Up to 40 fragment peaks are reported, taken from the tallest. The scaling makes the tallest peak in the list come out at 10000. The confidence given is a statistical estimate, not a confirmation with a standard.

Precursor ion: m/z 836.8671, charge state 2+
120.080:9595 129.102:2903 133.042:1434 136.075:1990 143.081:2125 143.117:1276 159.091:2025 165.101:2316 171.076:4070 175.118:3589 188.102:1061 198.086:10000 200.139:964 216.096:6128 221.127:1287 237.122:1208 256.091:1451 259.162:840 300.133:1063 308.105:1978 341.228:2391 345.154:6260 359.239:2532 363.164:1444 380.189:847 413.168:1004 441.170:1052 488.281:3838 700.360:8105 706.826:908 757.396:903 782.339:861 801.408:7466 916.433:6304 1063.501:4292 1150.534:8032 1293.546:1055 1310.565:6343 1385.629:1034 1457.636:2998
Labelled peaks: 120.080 = F immonium, 133.042 = C(cam) immonium, 175.118 = y1, 188.102 = a2, 198.086 = b2-H2O, 216.096 = b2, 308.105 = internal FC[Carbamidomethyl], 341.228 = y3-H2O, 345.154 = b3-H2O, 359.239 = y3, 363.164 = b3, 413.168 = internal PDEA, 488.281 = y4, 700.360 = y6, 801.408 = y7, 916.433 = y8, 1063.501 = y9, 1150.534 = y10, 1293.546 = y11-NH3, 1310.565 = y11, 1457.636 = y12
Sequence: [Carbamidomethyl]-GTFC[Carbamidomethyl]SFDTPDEAIR [70%] or none of these [30%]
Precursor neutral mass: 1671.720 Da

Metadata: Runs compare knockout and wild-type samples across two acquisition batches. The later batch pairs liver and lung samples from individual knockout and wild-type animals; the earlier batch splits samples into H and L groups. Sample details: material: liver. The digesting enzyme was trypsin. Spectra were acquired by HCD fragmentation.